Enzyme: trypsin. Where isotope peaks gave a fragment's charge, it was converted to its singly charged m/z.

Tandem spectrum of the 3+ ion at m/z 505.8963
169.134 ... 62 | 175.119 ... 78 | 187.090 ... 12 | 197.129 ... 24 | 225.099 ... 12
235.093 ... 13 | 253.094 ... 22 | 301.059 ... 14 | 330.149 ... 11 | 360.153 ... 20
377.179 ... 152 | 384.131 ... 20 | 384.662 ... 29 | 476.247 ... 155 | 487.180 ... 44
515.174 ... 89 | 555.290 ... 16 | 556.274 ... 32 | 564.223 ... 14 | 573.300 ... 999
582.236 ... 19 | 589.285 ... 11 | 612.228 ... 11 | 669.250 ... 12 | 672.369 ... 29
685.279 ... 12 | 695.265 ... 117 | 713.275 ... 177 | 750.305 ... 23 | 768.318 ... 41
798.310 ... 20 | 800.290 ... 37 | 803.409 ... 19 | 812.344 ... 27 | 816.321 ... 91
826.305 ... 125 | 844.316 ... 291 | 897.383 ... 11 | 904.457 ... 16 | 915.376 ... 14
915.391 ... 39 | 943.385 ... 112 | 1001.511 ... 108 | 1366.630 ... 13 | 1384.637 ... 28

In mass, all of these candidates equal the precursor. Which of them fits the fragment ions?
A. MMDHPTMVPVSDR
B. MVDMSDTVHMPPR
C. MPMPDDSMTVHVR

Candidate A. Count the b and y ions that match: 14 for A, 3 for B and 2 for C.

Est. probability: 99%
Peak annotations:
175.12,y1
377.18,y3
476.25,y4
573.30,y5
672.37,y6
803.41,y7
904.46,y8
1001.51,y9
1384.64,y12
515.17,b4
612.23,b5
713.28,b6
844.32,b7
943.39,b8
360.15,y3-17
555.29,y5-18
556.27,y5-17
1366.63,y12-18
695.27,b6-18
826.31,b7-18
235.09,a2
487.18,a4
685.28,a6
816.32,a7
915.39,a8
169.13,internal VP-28
197.13,internal VP
225.10,internal DH-28
253.09,internal DH
330.15,internal PTM